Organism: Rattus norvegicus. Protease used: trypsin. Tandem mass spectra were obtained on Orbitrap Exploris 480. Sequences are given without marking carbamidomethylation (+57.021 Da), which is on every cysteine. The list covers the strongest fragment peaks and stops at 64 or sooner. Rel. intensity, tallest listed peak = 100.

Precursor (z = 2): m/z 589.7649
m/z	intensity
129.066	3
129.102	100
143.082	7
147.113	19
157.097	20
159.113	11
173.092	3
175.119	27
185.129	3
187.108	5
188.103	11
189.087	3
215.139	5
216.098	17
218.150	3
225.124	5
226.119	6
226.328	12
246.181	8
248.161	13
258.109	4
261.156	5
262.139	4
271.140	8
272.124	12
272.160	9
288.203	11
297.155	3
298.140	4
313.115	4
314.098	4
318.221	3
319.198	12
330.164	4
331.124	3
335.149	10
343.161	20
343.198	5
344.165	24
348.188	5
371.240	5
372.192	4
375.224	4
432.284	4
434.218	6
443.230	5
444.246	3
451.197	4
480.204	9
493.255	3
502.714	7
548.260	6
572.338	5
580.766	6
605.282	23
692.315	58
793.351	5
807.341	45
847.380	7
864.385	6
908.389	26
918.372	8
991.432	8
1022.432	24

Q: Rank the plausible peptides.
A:
* GVNTDSGNVCR: 99%

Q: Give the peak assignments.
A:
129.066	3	unassigned
129.102	100	a2
143.082	7	unassigned
147.113	19	unassigned
157.097	20	b2
159.113	11	unassigned
173.092	3	unassigned
175.119	27	y1
185.129	3	unassigned
187.108	5	unassigned
188.103	11	int. NT-CO
189.087	3	unassigned
215.139	5	unassigned
216.098	17	int. NT
218.150	3	unassigned
225.124	5	unassigned
226.119	6	unassigned
226.328	12	unassigned
246.181	8	unassigned
248.161	13	unassigned
258.109	4	unassigned
261.156	5	unassigned
262.139	4	unassigned
271.140	8	b3
272.124	12	unassigned
272.160	9	unassigned
288.203	11	unassigned
297.155	3	unassigned
298.140	4	unassigned
313.115	4	int. NTD-H2O
314.098	4	unassigned
318.221	3	unassigned
319.198	12	unassigned
330.164	4	unassigned
331.124	3	int. NTD
335.149	10	y2
343.161	20	unassigned
343.198	5	unassigned
344.165	24	unassigned
348.188	5	unassigned
371.240	5	unassigned
372.192	4	unassigned
375.224	4	unassigned
432.284	4	unassigned
434.218	6	y3
443.230	5	unassigned
444.246	3	unassigned
451.197	4	unassigned
480.204	9	unassigned
493.255	3	unassigned
502.714	7	y9-H2O++
548.260	6	y4
572.338	5	unassigned
580.766	6	unassigned
605.282	23	y5
692.315	58	y6
793.351	5	unassigned
807.341	45	y7
847.380	7	unassigned
864.385	6	unassigned
908.389	26	y8
918.372	8	unassigned
991.432	8	unassigned
1022.432	24	y9